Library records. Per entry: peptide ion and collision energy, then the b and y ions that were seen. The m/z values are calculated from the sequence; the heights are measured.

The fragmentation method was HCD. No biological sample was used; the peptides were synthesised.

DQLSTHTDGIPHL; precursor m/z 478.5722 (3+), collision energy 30
[
132.102 [84] <y1>
244.093 [93] <b2>
269.161 [28] <y2>
366.214 [100] <y3>
445.230 [40] <y8^2>
495.754 [25] <y9^2>
536.319 [13] <y5>
539.270 [100] <y10^2>
595.812 [66] <y11^2>
651.346 [31] <y6>
659.841 [6] <y12^2>
752.394 [24] <y7>
889.453 [6] <y8>
]

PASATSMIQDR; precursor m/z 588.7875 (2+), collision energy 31
[
169.097 [46] <b2>
175.119 [20] <y1>
256.129 [30] <b3>
290.146 [4] <y2>
327.166 [18] <b4>
418.204 [9] <y3>
425.708 [1] <y7^2>
428.214 [5] <b5>
515.246 [1] <b6>
531.289 [13] <y4>
540.261 [1] <y10^2>
646.286 [1] <b7>
662.329 [16] <y5>
749.361 [47] <y6>
759.371 [1] <b8>
850.409 [95] <y7>
887.429 [1] <b9>
921.446 [31] <y8>
1002.456 [2] <b10>
1008.478 [100] <y9>
1079.515 [52] <y10>
]

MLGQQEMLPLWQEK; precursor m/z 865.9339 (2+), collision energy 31
[
147.113 [4] <y1>
245.132 [20] <b2>
276.155 [6] <y2>
302.153 [6] <b3>
404.214 [12] <y3>
430.212 [7] <b4>
558.270 [4] <b5>
590.293 [22] <y4>
687.313 [7] <b6>
703.377 [5] <y5>
800.414 [100] <y13^2>
800.430 [100] <y6>
818.354 [4] <b7>
913.514 [21] <y7>
931.438 [3] <b8>
1028.490 [1] <b9>
1044.555 [20] <y8>
1141.574 [1] <b10>
1173.597 [19] <y9>
1301.656 [11] <y10>
1486.736 [7] <y12>
]

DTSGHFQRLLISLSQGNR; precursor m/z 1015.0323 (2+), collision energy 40
[
175.119 [100] <y1>
217.082 [11] <b2>
289.162 [9] <y2>
346.183 [17] <y3>
474.242 [15] <y4>
498.194 [80] <b5>
521.757 [33] <b9^2>
561.274 [33] <y5>
578.299 [23] <b10^2>
634.841 [8] <b11^2>
645.263 [42] <b6>
674.358 [16] <y6>
678.357 [14] <b12^2>
761.390 [65] <y7>
766.439 [9] <y13^2>
773.321 [19] <b7>
874.474 [51] <y8>
929.422 [22] <b8>
957.519 [89] <y17^2>
987.558 [48] <y9>
1042.506 [13] <b9>
1100.642 [64] <y10>
1155.591 [12] <b10>
1268.675 [14] <b11>
1468.791 [10] <b13>
]

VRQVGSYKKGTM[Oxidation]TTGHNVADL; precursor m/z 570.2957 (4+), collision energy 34
[
132.102 [47] <y1>
192.621 [3] <b3^2>
247.129 [33] <y2>
256.177 [3] <b2>
384.235 [7] <b3>
483.304 [4] <b4>
523.809 [14] <b9^2>
537.615 [4] <b15^3>
540.325 [5] <b5>
552.320 [7] <b10^2>
583.302 [57] <b16^3>
621.316 [100] <b17^3>
627.357 [12] <b6>
654.339 [30] <b18^3>
676.361 [3] <b12^2>
678.018 [10] <b19^3>
716.360 [35] <b20^3>
725.358 [3] <y7>
777.409 [5] <b14^2>
790.421 [16] <b7>
805.920 [12] <b15^2>
874.449 [9] <b16^2>
918.516 [17] <b8>
931.471 [4] <b17^2>
]

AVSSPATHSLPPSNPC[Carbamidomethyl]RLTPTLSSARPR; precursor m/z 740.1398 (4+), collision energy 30
[
171.113 [38] <b2>
175.119 [18] <y1>
258.145 [14] <b3>
272.172 [8] <y2>
492.783 [5] <y9^2>
513.267 [5] <b6>
543.307 [5] <y10^2>
586.342 [5] <y5>
637.339 [15] <y17^3>
669.690 [100] <y18^3>
673.374 [11] <y6>
707.385 [19] <y19^3>
722.365 [11] <b15^2>
736.395 [47] <y20^3>
751.373 [10] <b8>
782.082 [26] <y21^3>
815.764 [10] <y22^3>
820.416 [5] <b24^3>
838.405 [11] <b9>
839.443 [10] <y23^3>
863.462 [6] <y15^2>
871.794 [22] <y24^3>
880.431 [5] <b17^2>
906.979 [7] <y16^2>
929.815 [12] <y26^3>
951.489 [12] <b10>
955.505 [20] <y17^2>
1004.031 [69] <y18^2>
1060.573 [14] <y19^2>
1104.089 [12] <y20^2>
]

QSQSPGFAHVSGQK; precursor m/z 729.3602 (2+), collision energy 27
[
147.113 [6] <y1>
216.098 [12] <b2>
275.171 [1] <y2>
332.193 [8] <y3>
344.156 [11] <b3>
419.225 [22] <y4>
431.188 [15] <b4>
514.270 [42] <y10^2>
518.293 [11] <y5>
557.786 [16] <y11^2>
621.815 [6] <y12^2>
655.352 [15] <y6>
656.307 [6] <b13^2>
665.331 [11] <y13^2>
726.389 [18] <y7>
732.331 [1] <b7>
873.458 [7] <y8>
930.479 [11] <y9>
940.427 [1] <b9>
1027.532 [100] <y10>
1039.496 [4] <b10>
1114.564 [38] <y11>
1126.528 [1] <b11>
1183.549 [1] <b12>
1242.623 [6] <y12>
1329.655 [3] <y13>
]

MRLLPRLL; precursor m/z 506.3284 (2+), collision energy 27
[
132.102 [46] <y1>
245.186 [21] <y2>
288.149 [28] <b2>
384.239 [75] <b6^2>
401.233 [8] <b3>
440.781 [21] <b7^2>
498.340 [71] <y4>
514.317 [51] <b4>
611.424 [29] <y5>
724.508 [100] <y6>
]

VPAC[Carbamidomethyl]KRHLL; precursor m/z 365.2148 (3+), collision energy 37
[
132.102 [17] <y1>
197.128 [6] <b2>
245.186 [16] <y2>
333.724 [2] <y5^2>
382.245 [25] <y3>
413.739 [18] <y6^2>
449.258 [24] <y7^2>
497.784 [11] <y8^2>
538.346 [30] <y4>
666.441 [47] <y5>
826.472 [74] <y6>
897.509 [100] <y7>
]

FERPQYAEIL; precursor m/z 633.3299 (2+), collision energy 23
[
132.102 [8] <y1>
245.186 [22] <y2>
277.118 [2] <b2>
374.229 [2] <y3>
411.201 [2] <b6^2>
433.219 [6] <b3>
445.266 [1] <y4>
446.719 [12] <b7^2>
511.241 [62] <b8^2>
567.783 [30] <b9^2>
658.331 [4] <b5>
821.394 [7] <b6>
833.440 [2] <y7>
892.431 [14] <b7>
989.541 [2] <y8>
1021.474 [100] <b8>
1134.558 [17] <b9>
]

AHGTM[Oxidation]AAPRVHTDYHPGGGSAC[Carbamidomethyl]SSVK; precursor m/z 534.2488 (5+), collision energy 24
[
147.113 [9] <y1>
209.103 [7] <b2>
290.642 [9] <y5^2>
326.160 [7] <y6^2>
333.213 [4] <y3>
420.245 [20] <y4>
455.208 [11] <y10^2>
455.222 [11] <b9^2>
503.735 [100] <y11^2>
508.225 [5] <y15^3>
508.905 [5] <b14^3>
554.592 [52] <b15^3>
573.285 [8] <b11^2>
580.276 [25] <y5>
585.245 [5] <b6>
643.964 [6] <b19^3>
651.313 [11] <y6>
671.318 [15] <y19^3>
672.975 [21] <b20^3>
681.323 [8] <b13^2>
696.654 [16] <b21^3>
762.854 [7] <b14^2>
852.388 [5] <y9>
909.409 [5] <y10>
]

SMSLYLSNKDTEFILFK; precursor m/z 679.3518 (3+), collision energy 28
[
147.113 [4] <y1>
219.080 [20] <b2>
294.181 [10] <y2>
306.112 [10] <b3>
407.265 [7] <y3>
419.196 [1] <b4>
570.819 [1] <y9^2>
582.259 [1] <b5>
620.798 [1] <b11^2>
627.840 [3] <y10^2>
667.418 [4] <y5>
671.356 [15] <y11^2>
695.343 [1] <b6>
727.898 [19] <y12^2>
796.460 [3] <y6>
809.430 [39] <y13^2>
865.972 [15] <y14^2>
897.508 [4] <y7>
909.488 [100] <y15^2>
975.008 [3] <y16^2>
1012.535 [6] <y8>
1140.630 [1] <y9>
1254.673 [1] <y10>
1341.705 [3] <y11>
]

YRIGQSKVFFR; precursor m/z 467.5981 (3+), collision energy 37
[
175.119 [38] <y1>
217.132 [2] <b3^2>
245.642 [1] <b4^2>
309.672 [1] <b5^2>
320.172 [19] <b2>
322.187 [18] <y2>
348.713 [1] <y5^2>
417.235 [2] <b7^2>
433.256 [3] <b3>
456.259 [1] <y7^2>
466.769 [9] <b8^2>
469.256 [93] <y3>
484.769 [1] <y8^2>
490.277 [19] <b4>
540.303 [1] <b9^2>
541.311 [2] <y9^2>
568.324 [100] <y4>
618.336 [31] <b5>
696.419 [11] <y5>
705.368 [20] <b6>
783.451 [8] <y6>
833.463 [13] <b7>
968.531 [1] <y8>
]